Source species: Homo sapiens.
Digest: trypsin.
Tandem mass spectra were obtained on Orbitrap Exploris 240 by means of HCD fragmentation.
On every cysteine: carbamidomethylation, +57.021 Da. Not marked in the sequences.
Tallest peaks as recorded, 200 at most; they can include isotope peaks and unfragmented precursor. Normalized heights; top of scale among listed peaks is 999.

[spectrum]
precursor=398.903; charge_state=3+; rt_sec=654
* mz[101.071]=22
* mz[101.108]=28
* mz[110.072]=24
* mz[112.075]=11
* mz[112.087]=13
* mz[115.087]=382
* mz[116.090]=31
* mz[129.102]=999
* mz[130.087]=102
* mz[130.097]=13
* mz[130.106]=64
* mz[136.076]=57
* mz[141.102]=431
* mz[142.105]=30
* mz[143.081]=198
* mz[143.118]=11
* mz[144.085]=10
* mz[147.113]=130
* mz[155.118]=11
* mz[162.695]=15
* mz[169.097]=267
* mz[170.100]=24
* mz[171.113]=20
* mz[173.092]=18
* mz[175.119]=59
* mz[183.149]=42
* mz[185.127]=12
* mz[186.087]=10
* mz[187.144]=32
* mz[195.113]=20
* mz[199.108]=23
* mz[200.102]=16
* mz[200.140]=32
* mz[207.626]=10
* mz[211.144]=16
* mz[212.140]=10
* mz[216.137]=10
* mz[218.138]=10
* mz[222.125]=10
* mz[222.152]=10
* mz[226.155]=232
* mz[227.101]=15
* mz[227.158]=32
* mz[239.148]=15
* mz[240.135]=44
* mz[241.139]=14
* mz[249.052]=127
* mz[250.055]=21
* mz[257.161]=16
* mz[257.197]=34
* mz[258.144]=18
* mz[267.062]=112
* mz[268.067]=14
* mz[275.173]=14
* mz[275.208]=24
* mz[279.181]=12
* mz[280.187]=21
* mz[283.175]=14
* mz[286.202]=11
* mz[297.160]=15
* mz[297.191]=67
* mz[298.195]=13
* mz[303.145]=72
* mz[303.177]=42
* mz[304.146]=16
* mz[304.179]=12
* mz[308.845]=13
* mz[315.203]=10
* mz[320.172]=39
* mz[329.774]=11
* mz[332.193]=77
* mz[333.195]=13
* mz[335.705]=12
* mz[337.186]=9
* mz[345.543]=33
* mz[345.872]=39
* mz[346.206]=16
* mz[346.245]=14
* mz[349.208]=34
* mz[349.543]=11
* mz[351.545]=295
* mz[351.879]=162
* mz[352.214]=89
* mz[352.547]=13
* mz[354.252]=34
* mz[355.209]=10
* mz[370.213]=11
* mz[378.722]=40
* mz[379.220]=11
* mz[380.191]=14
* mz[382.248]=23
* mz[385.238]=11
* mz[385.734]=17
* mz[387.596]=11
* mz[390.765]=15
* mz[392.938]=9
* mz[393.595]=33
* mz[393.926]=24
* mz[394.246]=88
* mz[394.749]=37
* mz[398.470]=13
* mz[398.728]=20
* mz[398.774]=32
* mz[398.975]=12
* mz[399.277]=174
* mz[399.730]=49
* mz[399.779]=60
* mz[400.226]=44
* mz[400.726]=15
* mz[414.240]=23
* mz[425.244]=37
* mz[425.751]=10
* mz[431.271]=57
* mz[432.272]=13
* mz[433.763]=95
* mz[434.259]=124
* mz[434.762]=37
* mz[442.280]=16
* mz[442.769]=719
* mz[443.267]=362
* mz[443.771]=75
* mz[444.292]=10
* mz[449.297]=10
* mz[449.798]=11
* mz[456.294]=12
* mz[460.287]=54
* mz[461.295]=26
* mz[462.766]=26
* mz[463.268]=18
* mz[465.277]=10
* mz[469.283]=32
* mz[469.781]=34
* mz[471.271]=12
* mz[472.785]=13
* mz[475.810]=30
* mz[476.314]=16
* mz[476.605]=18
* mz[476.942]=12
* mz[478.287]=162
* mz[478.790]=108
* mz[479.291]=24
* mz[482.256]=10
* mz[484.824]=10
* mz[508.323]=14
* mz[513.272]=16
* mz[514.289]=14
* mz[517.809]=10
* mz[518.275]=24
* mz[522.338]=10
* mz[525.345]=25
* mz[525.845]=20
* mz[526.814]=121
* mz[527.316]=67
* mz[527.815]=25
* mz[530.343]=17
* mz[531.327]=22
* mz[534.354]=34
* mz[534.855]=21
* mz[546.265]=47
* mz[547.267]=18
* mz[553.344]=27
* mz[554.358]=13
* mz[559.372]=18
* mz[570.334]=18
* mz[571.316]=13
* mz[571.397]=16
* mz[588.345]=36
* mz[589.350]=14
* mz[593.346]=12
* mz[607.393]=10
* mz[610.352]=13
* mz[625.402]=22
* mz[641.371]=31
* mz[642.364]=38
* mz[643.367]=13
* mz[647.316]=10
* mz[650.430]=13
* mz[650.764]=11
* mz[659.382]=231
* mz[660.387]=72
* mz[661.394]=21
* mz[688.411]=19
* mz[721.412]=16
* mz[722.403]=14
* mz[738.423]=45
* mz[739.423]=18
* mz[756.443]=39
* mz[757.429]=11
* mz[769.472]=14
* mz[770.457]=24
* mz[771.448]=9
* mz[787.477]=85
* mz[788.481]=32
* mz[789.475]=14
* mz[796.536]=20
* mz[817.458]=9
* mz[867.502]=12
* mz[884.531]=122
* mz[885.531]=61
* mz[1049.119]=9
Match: AAPAPKAQKGQK [99%]
Modified residues: none; Theoretical neutral mass: 1193.6881 Da; Explained intensity: 57%; Bond coverage: 10 of 11; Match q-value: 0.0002; Precursor neutral mass: 1193.687 Da
Ion assignments: [(101.071, "immonium Q"), (101.108, "immonium K"), (115.087, "a2"), (116.090, "a2 13C"), (129.102, "y1-H2O"), (130.087, "y1-NH3"), (130.106, "y1-H2O 13C"), (143.081, "b2"), (144.085, "b2 13C"), (147.113, "y1"), (212.140, "a3"), (222.125, "b3-H2O"), (240.135, "b3"), (241.139, "b3 13C"), (257.161, "y2-H2O"), (258.144, "y2-NH3"), (275.173, "y2"), (297.191, "int APK"), (298.195, "int APK 13C"), (332.193, "y3"), (333.195, "y3 13C"), (337.186, "int APAP"), (351.545, "y10+++"), (351.879, "y10+++ 13C"), (352.214, "y10+++ 13C2"), (352.547, "y10+++ 13C3"), (394.246, "y7++"), (394.749, "y7++ 13C"), (434.259, "y8-NH3++"), (434.762, "y8-NH3++ 13C"), (442.280, "y4-H2O"), (442.769, "y8++"), (443.267, "y8++ 13C"), (443.771, "y8++ 13C2"), (456.294, "int KAQK"), (460.287, "y4"), (461.295, "y4 13C"), (478.287, "y9++"), (478.790, "y9++ 13C"), (479.291, "y9++ 13C2"), (526.814, "y10++"), (527.316, "y10++ 13C"), (527.815, "y10++ 13C2"), (553.344, "int PKAQK"), (571.316, "y5-NH3"), (588.345, "y5"), (589.350, "y5 13C"), (659.382, "y6"), (660.387, "y6 13C"), (661.394, "y6 13C2"), (770.457, "y7-NH3"), (787.477, "y7"), (788.481, "y7 13C"), (867.502, "y8-NH3"), (884.531, "y8"), (885.531, "y8 13C")]